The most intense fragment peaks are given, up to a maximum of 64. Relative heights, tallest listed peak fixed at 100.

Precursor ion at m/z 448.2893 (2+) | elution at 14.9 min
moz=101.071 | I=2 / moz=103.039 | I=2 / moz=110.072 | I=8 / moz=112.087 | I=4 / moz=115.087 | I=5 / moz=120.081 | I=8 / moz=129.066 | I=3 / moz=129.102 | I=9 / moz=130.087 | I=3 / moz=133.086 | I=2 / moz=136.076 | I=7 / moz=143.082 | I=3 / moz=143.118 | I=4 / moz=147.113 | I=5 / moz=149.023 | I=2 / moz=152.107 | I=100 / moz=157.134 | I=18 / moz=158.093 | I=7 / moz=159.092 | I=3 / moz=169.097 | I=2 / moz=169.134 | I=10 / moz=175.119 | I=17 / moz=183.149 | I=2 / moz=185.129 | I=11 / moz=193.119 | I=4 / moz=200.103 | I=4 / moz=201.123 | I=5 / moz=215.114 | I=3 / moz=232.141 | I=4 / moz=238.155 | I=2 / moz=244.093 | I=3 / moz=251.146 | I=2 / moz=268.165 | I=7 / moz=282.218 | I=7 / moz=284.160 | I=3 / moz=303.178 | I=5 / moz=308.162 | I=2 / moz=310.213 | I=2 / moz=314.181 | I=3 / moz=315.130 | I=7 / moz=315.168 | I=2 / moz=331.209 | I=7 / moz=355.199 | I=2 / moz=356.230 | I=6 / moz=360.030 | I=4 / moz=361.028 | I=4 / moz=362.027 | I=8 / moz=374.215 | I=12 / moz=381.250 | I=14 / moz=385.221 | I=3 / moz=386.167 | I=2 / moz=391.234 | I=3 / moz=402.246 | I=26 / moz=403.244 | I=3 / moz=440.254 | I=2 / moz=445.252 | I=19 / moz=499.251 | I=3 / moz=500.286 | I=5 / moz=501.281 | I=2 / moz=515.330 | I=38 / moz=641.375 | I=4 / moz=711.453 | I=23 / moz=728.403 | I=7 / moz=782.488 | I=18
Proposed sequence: LAK[Crotonyl]LAGVR (confidence 0.99)
Theoretical neutral mass: 894.5651 Da | Mass error: -1.2 ppm | Explained intensity: 37% | Backbone bonds with an ion: 6 of 7 | Taxon: Escherichia coli | Measured neutral mass: 894.564 Da | Order not fixed by the main ion series: G6-V7
Fragment assignments: 175.119 y1 | 331.209 y3 | 402.246 y4 | 515.330 y5 | 711.453 y6 | 356.230 y6++ | 782.488 y7 | 185.129 b2 | 381.250 b3 | 158.093 y1-NH3 | 314.181 y3-NH3 | 385.221 y4-NH3 | 157.134 a2 | 112.087 R-NH3 immonium

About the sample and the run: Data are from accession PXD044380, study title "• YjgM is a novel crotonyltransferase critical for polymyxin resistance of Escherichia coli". The sample was prepared from Escherichia coli. Peptides were generated by digestion with trypsin. The spectra come from Q Exactive, and fragmentation was by HCD.